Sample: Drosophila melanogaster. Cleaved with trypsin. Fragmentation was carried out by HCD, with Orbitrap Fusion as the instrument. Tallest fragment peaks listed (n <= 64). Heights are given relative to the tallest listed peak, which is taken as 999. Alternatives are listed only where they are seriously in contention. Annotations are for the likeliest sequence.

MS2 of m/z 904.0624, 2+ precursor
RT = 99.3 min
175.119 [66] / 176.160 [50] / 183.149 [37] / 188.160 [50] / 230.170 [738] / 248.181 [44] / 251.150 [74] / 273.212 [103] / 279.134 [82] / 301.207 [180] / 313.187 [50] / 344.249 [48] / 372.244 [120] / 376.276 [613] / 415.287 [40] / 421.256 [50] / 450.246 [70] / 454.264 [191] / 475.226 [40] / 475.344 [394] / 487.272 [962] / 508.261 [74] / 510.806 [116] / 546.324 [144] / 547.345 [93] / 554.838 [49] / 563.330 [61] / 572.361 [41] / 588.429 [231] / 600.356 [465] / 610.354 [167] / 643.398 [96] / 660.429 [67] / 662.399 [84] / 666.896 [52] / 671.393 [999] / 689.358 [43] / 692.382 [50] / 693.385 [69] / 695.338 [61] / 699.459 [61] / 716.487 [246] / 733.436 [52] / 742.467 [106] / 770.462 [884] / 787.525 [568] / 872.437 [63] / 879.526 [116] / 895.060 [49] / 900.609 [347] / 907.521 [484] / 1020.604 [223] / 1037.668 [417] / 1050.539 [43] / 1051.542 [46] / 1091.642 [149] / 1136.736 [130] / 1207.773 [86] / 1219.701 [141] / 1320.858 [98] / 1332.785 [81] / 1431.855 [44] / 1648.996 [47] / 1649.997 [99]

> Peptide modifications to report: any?
Yes, this peptide carries a TMT 6/10/11-plex tag on the N-terminus and a TMT 6/10/11-plex tag on K13.

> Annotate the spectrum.
230.170 (tag ion); 251.150 (int. HL); 273.212 (a1+); 301.207 (b1+); 313.187 (int. LAQ); 344.249 (a2+); 372.244 (b2+); 376.276 (y1+); 421.256 (int. LAVH); 450.246 (int. HLAQ); 454.264 (b7++); 475.344 (y2+); 487.272 (b3+); 510.806 (b8++); 546.324 (b9++); 572.361 (a4+); 588.429 (y3+); 600.356 (b4+); 610.354 (b10++); 643.398 (a5+); 666.896 (b11++); 671.393 (b5+); 699.459 (y4-NH3+); 716.487 (y4+); 742.467 (a6+); 770.462 (b6+); 787.525 (y5+); 879.526 (a7+); 895.060 (parent-H2O++); 900.609 (y6+); 907.521 (b7+); 1020.604 (b8+); 1037.668 (y7+); 1091.642 (b9+); 1136.736 (y8+); 1207.773 (y9+); 1219.701 (b10+); 1320.858 (y10+); 1332.785 (b11+); 1431.855 (b12+)

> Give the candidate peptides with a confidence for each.
[+229.1629]-AADLAVHLAQIVK[+229.1629]
Probability correct: 99%

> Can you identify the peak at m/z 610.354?
The m/z 610.354 peak is b10++, meaning the first 10 residues (AADLAVHLAQ), charge 2+.

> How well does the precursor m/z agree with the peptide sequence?
The m/z calculates to 904.0639, so the error is -1.7 ppm.

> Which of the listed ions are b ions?
b1, b2, b3, b4, b5, b6, b7, b8, b9, b10, b11 and b12.

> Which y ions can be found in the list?
y1, y2, y3, y4, y5, y6, y7, y8, y9 and y10.